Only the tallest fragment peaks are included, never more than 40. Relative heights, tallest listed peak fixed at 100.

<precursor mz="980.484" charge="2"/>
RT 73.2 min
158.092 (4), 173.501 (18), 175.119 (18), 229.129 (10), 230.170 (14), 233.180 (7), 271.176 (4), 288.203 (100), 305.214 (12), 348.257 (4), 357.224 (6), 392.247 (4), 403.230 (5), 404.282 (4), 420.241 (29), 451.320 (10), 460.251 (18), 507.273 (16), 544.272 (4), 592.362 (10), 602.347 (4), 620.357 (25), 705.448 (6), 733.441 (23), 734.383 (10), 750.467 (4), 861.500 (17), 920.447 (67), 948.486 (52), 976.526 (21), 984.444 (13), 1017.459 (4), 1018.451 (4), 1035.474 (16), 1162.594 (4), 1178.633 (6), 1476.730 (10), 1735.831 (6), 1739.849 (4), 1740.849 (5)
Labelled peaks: [(175.119, "y1 +R"), (288.203, "y2 +L"), (403.230, "y3 +D"), (984.444, "y8"), (420.241, "b1 +[TMTpro]-D"), (507.273, "b2 +S"), (620.357, "b3 +L"), (733.441, "b4 +L"), (861.500, "b5 +Q"), (976.526, "b6 +D"), (1162.594, "b8 +GE"), (158.092, "y1-NH3"), (271.176, "y2-NH3"), (734.383, "y6-CH4SO"), (920.447, "y8-CH4SO"), (1035.474, "y9-CH4SO"), (1476.730, "y13-CH4SO"), (602.347, "b3-H2O"), (392.247, "a1"), (592.362, "a3"), (705.448, "a4"), (948.486, "precursor-CH4SO++"), (305.214, "tag ion")]
Match: [TMTpro]-DSLLQDGEFTM[Oxidation]DLR
Chance of being right: 0.99
PTMs: a TMTpro tag on the N-terminus and oxidation on M11
Molecular formula: C77[13C]7H135N19[15N]2O30S
Calculated mass: 1958.9580 Da
Matched intensity: 79%
Protein: Profilin-1 (Pfn1, P62963)
Species: Rattus norvegicus
Measured neutral mass: 1958.953 Da

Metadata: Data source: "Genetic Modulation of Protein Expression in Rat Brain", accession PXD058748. Taxon: Rattus norvegicus. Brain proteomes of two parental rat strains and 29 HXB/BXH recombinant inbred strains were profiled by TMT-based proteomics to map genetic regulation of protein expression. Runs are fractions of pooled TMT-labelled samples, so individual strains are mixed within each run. Experimental condition: material: whole brain. Peptides were produced with trypsin as the protease. Acquired on Orbitrap Fusion with HCD.